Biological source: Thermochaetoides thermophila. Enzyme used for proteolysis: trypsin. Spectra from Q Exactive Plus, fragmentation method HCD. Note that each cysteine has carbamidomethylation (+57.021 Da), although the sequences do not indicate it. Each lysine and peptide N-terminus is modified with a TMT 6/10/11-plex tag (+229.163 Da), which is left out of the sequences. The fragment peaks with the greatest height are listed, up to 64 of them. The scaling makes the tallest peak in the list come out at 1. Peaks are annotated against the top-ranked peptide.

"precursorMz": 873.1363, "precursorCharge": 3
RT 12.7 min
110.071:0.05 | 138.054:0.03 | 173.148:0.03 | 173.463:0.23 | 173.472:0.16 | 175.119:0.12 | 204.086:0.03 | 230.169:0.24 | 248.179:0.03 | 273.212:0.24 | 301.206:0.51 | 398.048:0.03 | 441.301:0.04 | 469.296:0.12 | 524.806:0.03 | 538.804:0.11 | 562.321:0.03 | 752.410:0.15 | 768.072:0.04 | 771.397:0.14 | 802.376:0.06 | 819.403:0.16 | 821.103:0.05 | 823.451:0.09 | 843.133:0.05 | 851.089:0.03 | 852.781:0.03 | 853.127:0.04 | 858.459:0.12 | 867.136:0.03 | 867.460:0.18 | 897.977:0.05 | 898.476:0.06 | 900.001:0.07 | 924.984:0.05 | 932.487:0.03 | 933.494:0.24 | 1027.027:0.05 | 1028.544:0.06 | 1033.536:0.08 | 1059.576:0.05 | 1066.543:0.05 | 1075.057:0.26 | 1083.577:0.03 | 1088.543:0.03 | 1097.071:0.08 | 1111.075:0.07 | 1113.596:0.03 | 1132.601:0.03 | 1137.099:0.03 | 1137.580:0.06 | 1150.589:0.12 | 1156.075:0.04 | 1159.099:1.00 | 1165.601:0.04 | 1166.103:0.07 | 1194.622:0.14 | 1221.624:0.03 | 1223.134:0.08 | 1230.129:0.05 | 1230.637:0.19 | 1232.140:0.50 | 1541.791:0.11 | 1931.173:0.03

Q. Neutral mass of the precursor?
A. 2616.387 Da, from (m/z − 1.00728) × 3.

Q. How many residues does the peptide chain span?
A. Its length is 22 residues.

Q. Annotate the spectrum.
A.
175.119 → y1
562.321 → y4
819.403 → y6
932.487 → y7
1033.536 → y8
1132.601 → y9
1541.791 → y13
771.397 → y13^2+
897.977 → y15^2+
933.494 → y16^2+
1075.057 → y19^2+
1159.099 → y21^2+
301.206 → b1
469.296 → b3
752.410 → b6
823.451 → b7
538.804 → b9^2+
900.001 → b16^2+
1028.544 → b18^2+
1097.071 → b19^2+
1165.601 → b20^2+
802.376 → y6-NH3
924.984 → y16-NH3^2+
1066.543 → y19-NH3^2+
1150.589 → y21-NH3^2+
1059.576 → b9-NH3
273.212 → a1
441.301 → a3
867.136 → prec-H2O^3+
867.460 → prec-NH3^3+
110.071 → imm. H
230.169 → cleaved tag
898.476 → y15^2+ isotope
1166.103 → b20^2+ isotope

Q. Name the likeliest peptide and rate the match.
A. APAPGEAPRPPNTVTIPCHHIR [0.99]

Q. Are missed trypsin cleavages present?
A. Count: 0.